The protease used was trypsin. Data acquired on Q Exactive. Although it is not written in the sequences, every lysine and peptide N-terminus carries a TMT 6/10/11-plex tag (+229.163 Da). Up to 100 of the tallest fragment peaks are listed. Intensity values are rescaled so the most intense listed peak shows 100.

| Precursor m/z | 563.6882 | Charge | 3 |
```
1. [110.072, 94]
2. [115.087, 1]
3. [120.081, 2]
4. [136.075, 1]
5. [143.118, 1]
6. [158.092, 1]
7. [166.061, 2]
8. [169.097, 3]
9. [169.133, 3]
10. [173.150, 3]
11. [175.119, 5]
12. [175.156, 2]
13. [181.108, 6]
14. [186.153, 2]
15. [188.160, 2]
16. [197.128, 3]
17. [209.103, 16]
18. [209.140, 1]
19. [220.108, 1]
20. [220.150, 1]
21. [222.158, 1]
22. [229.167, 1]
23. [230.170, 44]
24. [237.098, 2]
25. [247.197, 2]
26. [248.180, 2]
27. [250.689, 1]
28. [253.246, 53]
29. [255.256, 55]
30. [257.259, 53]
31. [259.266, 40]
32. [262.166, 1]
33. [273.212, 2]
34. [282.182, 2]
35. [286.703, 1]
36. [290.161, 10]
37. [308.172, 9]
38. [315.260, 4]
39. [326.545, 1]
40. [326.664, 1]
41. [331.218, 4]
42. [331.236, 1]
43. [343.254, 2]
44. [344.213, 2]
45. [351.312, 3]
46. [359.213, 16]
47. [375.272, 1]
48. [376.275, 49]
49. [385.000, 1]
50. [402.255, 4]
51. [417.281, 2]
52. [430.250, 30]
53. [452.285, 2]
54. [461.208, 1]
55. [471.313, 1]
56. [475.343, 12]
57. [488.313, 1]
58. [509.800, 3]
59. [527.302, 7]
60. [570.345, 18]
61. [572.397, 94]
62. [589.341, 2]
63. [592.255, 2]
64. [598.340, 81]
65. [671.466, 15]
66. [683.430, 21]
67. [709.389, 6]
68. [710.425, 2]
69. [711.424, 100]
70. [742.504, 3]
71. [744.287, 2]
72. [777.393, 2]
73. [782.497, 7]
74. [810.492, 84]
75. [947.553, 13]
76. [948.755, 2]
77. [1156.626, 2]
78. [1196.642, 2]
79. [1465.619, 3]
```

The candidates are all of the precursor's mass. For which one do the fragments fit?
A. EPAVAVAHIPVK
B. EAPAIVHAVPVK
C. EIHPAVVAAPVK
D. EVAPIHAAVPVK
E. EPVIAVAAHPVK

B
b and y ion matches: 6 for A, 14 for B, 5 for C, 9 for D and 5 for E.

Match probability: 99%
Fragment matches: H immonium 110.072, int. AP 169.097, int. VP-CO 169.133, int. HA-CO 181.108, int. VP 197.128, int. HA 209.103, cleaved tag 230.170, int. PAI 282.182, y3++ 286.703, int. VHA 308.172, a1+ 331.218, b1+ 359.213, y1+ 376.275, a2+ 402.255, b2+ 430.250, y2+ 475.343, b8++ 509.800, b3+ 527.302, a4+ 570.345, y3+ 572.397, int. PAIVHA 589.341, b4+ 598.340, y4+ 671.466, a5+ 683.430, b5+ 711.424, y5+ 742.504, a6+ 782.497, b6+ 810.492, b7+ 947.553